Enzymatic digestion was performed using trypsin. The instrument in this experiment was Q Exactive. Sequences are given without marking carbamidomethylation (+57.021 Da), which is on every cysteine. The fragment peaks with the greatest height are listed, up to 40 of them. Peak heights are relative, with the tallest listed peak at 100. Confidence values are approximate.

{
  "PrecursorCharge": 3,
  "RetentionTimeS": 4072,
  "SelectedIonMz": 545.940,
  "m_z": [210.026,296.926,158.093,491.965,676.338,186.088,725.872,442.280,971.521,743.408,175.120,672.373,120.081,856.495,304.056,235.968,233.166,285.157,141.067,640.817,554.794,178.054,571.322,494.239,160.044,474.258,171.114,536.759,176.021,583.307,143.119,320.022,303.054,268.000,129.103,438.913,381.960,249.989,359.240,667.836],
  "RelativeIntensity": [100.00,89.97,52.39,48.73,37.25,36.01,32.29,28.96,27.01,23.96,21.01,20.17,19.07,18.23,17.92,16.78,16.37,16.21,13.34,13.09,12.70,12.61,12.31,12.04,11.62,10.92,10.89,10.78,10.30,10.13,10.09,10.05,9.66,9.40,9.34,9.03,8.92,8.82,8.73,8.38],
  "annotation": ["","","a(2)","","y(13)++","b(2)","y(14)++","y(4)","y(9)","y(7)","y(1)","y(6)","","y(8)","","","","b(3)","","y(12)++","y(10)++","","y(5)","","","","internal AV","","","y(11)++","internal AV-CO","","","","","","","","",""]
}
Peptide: NAVADGHDLATEGPIR
Chance of being right: 99%
Molecular formula: C68H110N22O25; Theoretical neutral mass: 1634.8012 Da; Share of listed intensity explained: 45%; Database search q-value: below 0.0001; Neutral mass: 1634.798 Da